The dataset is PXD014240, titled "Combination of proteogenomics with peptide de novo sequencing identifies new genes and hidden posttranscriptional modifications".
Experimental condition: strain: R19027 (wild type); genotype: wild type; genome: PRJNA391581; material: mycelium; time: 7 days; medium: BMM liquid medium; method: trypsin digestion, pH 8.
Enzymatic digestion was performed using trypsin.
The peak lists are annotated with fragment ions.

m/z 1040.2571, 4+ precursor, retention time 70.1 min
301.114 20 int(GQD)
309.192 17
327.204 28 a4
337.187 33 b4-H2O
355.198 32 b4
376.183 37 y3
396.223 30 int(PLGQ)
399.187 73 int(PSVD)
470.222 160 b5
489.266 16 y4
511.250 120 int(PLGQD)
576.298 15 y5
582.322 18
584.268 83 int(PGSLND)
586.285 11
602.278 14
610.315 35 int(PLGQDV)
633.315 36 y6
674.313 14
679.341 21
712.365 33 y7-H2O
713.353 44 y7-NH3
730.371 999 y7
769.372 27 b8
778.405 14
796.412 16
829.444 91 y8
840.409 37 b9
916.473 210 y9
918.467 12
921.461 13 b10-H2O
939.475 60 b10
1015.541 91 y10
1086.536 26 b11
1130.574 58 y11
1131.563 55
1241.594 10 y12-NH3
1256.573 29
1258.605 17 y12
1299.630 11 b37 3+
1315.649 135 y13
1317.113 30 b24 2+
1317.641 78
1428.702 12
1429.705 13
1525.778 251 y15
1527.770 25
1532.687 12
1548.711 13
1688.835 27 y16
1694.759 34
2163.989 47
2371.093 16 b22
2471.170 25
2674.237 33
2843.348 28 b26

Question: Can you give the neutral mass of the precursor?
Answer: The neutral mass is 4156.999 Da, from (m/z − 1.00728) × 4.

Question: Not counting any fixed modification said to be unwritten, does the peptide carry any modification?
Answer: No modification to report.

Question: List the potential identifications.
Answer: APSVDPTTAVFYQKKDYEGTGDVYPLGQDVSVPGSLNDK
Match probability: 99%

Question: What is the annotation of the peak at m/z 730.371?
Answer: At m/z 730.371: y7, corresponding to the last 7 residues (PGSLNDK), charge 1+.

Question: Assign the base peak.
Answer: The signal at m/z 730.371 is annotated y7: the last 7 residues (PGSLNDK), charge 1+.

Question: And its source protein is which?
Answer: APP protein (app, Q50JB7), residues 2 to 40.